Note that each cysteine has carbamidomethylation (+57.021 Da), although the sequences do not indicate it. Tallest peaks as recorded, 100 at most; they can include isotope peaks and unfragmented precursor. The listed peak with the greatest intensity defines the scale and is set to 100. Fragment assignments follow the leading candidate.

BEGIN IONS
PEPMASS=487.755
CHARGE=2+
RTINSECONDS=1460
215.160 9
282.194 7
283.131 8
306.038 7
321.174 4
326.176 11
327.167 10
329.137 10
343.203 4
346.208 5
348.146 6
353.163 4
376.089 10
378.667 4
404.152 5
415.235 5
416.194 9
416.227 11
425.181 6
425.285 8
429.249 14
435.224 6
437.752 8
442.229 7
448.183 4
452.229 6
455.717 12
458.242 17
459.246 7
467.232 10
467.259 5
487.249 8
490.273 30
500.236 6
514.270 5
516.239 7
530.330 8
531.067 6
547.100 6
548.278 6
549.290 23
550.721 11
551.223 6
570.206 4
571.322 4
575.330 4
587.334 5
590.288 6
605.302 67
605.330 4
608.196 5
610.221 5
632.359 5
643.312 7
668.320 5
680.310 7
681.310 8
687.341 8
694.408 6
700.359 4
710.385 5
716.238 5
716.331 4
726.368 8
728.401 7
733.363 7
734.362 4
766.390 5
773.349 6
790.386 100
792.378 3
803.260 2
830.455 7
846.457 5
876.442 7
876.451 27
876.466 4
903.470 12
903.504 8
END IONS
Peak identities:
* 343.20 = y3+ +PAR
* 490.27 = y4+ +F
* 605.30 = y5+ +D
* 733.36 = y6+ +Q
* 790.39 = y7+ +G
* 903.47 = y8+ +L
* 452.23 = y8++
* 326.18 = y3-NH3+
* 716.33 = y6-NH3+
* 773.35 = y7-NH3+
* 467.23 = b5-H2O+
* 448.18 = internal GQDF
* 734.36 = y6+ M+1
ID: ALGQDFPAR, probability 0.99
PTMs: none
Calculated monoisotopic mass: 973.4981 Da
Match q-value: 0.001
Specificity: one end was not made by the enzyme

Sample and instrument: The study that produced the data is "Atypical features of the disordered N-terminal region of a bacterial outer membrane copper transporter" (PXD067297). Organism(s): Caulobacter vibrioides NA1000. Sample details: strain: NA1000; medium: PYE. Cleaved with trypsin. Acquired on timsTOF Pro.